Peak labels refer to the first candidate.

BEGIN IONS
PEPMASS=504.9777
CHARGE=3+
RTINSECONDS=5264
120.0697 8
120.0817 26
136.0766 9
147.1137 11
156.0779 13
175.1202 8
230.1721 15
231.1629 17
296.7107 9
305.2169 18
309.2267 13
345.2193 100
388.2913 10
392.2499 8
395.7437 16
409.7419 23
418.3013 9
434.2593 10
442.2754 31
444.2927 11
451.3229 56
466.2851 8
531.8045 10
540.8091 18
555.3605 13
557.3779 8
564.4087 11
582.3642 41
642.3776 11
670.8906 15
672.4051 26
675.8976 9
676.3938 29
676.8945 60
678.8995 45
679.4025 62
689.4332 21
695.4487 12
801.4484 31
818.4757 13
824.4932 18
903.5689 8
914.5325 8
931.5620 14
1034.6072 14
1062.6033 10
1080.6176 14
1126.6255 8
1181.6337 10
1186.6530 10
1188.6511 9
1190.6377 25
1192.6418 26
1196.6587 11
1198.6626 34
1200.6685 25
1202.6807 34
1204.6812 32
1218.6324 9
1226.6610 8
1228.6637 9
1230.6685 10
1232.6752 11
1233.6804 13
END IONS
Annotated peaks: 451.3229 -> y1, 582.3642 -> y2, 695.4487 -> y3, 824.4932 -> y4, 231.1629 -> b1(2+), 689.4332 -> b3, 345.2193 -> b3(2+), 818.4757 -> b4, 409.7419 -> b4(2+), 931.5620 -> b5, 466.2851 -> b5(2+), 1062.6033 -> b6, 531.8045 -> b6(2+), 557.3779 -> b2-NH3, 672.4051 -> b3-NH3, 801.4484 -> b4-NH3, 914.5325 -> b5-NH3, 903.5689 -> a5, 1034.6072 -> a6, 305.2169 -> cleaved tag
Top candidate: (tmtpro)-RLDELMK(tmtpro)
Certainty: 0.80
Other candidates: (tmtpro)-RIDEIMK(tmtpro) (confidence 0.20)
Mass alone cannot separate the I and L versions.
Observed mass: 1511.911 Da

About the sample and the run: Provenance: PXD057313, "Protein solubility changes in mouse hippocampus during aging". The material is from Mus musculus. Hippocampal tissue fractions run on short gels, in-gel trypsin digestion, TMT18-plex labelling, pooled, basic pH RP fractionation, nano C18 90 min gradient LC-MS/MS on Orbitrap Exploris 480, data-dependent HCD. Recorded for this sample: run type: fraction series; material: hippocampus; fraction: 1. The protease used was trypsin. MS2 spectra: HCD, acquired on Orbitrap Exploris 480.